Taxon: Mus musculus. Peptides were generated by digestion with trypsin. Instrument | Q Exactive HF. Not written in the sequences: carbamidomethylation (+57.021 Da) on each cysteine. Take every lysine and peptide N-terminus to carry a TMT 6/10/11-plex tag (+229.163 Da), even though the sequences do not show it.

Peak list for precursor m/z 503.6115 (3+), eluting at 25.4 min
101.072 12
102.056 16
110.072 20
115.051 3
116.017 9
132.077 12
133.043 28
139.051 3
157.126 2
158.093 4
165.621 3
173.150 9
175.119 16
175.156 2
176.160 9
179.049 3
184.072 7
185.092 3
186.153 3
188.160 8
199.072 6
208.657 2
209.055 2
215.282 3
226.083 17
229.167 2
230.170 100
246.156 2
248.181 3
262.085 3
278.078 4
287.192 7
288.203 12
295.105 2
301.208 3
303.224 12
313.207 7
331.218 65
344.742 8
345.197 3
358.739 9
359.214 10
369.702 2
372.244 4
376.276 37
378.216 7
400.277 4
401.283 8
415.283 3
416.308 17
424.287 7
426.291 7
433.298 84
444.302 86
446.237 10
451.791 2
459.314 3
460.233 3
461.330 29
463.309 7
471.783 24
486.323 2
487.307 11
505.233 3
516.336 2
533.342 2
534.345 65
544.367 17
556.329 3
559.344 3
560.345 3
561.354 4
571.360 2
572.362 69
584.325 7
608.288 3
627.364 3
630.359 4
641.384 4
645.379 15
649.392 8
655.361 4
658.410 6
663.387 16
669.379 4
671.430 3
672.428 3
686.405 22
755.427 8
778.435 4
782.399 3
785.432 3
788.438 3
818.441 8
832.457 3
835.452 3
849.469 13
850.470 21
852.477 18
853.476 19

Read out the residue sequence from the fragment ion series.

The neutral mass calculated from the precursor m/z 503.6115 and charge 3+ is 1507.813 Da.

y series | from C-terminus | start H2O + H+ (19.018):
y1 376.276: +357.258 = K(+229.16)
y2 433.298: +57.022 = G
y3 534.345: +101.047 = T
y4 663.387: +129.042 = E
How far from the last y ion to MH+? 845.43 = residues left unassigned

Reading the b ions from the N-terminus, with a proton (1.007) as the start:
b1 331.218: +330.211 = T with the terminal +229.16
b2 444.302: +113.084 = L/I
b3 572.362: +128.060 = Q
b4 686.405: +114.043 = N

From b 686.405, y 663.387 and the neutral mass: 160.04 = C(+57.02)

The peptide in the match is TLQNCETGK, at 1507.807 Da by calculation. The mass differences alone cannot distinguish L from I.

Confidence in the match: near certain, 99%
Annotation: 376.28: y1; 433.30: y2; 534.35: y3; 663.39: y4; 331.22: b1; 444.30: b2; 572.36: b3; 686.41: b4; 516.34: y3-18; 645.38: y4-18; 460.23: y6-18(2+); 426.29: b2-18; 669.38: b4-17; 303.22: a1; 416.31: a2; 544.37: a3; 658.41: a4; 101.07: Q immonium; 102.06: E immonium; 133.04: C(cam) immonium; 230.17: cleaved tag